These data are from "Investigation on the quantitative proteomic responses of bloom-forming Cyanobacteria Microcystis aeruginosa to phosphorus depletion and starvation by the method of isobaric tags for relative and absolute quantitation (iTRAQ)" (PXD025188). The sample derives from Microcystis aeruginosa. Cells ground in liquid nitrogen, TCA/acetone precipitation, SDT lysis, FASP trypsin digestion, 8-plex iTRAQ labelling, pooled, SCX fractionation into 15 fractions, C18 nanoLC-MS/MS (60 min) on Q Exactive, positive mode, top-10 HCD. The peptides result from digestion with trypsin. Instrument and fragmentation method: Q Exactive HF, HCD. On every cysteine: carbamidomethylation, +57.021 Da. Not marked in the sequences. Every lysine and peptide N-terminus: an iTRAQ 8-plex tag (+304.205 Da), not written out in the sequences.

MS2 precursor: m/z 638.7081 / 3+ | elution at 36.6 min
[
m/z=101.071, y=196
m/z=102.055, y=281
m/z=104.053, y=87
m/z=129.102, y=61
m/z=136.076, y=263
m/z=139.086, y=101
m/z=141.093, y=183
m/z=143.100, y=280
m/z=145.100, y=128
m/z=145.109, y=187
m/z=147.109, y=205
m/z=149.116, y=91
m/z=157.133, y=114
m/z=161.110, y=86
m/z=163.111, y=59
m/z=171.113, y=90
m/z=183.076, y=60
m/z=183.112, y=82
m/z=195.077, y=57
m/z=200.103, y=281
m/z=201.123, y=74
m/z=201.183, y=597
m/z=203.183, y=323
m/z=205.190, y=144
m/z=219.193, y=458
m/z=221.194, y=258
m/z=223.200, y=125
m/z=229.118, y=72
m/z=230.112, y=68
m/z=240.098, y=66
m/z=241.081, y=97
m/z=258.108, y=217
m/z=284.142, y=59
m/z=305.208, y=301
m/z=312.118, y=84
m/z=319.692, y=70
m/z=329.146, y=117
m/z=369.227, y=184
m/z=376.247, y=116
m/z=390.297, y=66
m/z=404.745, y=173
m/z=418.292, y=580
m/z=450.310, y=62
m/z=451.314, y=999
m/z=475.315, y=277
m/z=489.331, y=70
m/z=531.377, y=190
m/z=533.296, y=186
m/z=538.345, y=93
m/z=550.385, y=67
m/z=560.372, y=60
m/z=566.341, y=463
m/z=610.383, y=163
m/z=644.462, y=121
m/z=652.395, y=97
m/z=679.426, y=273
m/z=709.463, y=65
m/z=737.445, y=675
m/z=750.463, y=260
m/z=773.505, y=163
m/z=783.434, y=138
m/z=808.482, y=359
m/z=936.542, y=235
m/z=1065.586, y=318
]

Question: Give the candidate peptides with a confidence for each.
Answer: LGYVAQEVALDK
ID confidence: 99%
Competing matches: n/a

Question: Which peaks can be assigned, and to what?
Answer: {"y1 +K": 451.31, "y2 +D": 566.34, "y3 +L": 679.43, "y4 +A": 750.46, "b1 +L": 418.29, "b2 +G": 475.32, "b4 +YV": 737.45, "b5 +A": 808.48, "b6 +Q": 936.54, "b7 +E": 1065.59, "a1": 390.30, "a3": 610.38, "int. AQE": 329.15, "imm. Q": 101.07, "imm. E": 102.06, "imm. Y": 136.08, "whole tag": 305.21}

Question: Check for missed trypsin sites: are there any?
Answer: No missed sites.